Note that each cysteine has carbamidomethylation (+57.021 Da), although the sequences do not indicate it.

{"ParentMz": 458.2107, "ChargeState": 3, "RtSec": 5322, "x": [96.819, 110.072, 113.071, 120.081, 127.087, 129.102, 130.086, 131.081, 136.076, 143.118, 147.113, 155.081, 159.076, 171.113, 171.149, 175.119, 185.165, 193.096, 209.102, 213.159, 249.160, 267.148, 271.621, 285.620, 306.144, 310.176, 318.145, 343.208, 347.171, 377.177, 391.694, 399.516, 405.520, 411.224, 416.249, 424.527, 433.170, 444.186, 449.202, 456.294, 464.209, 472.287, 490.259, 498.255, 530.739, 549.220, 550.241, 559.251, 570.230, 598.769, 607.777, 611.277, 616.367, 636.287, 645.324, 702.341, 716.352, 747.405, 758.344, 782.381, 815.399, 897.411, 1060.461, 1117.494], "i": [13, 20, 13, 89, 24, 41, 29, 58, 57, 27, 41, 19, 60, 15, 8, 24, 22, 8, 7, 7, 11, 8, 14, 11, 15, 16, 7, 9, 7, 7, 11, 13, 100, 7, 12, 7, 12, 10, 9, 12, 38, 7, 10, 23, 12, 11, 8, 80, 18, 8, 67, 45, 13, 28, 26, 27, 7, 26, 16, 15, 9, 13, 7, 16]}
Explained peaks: H immonium 110.07, F immonium 120.08, int(GP-CO) 127.09, y_1-H2O+ 129.10, y_1-NH3+ 130.09, a_2+ 131.08, Y immonium 136.08, y_1+ 147.11, int(GP) 155.08, b_2+ 159.08, y_2+ 310.18, int(PGY) 318.15, y_6++ 391.69, y_10+++ 405.52, y_3+ 411.22, y_11+++ 424.53, int(PGYD) 433.17, y_4+ 498.26, y_8++ 530.74, y_9-H2O++ 550.24, y_9++ 559.25, int(PGYDH) 570.23, y_10-H2O++ 598.77, y_10++ 607.78, y_11++ 636.29, y_5+ 645.32, y_6+ 782.38, y_7+ 897.41, y_9+ 1117.49
Leading candidate: TGPGYDHFSTYK
Estimated confidence: 0.99
Theoretical neutral mass: 1371.6095 Da
Error: +0.5 ppm
Bond coverage: 11 of 11
Looks chimeric with: TGFFSSDR (2+), giving y_1+ 175.12, b_3+ 306.14, y_3+ 377.18, y_4+ 464.21, y_5+ 611.28, y_6+ 758.34

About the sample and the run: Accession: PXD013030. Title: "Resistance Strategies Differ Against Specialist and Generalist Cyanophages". Sample details: organism: Synechococcus; treatment: uninfected. Proteins were cut into peptides with trypsin. Fragment spectra were generated by HCD and measured on Q Exactive.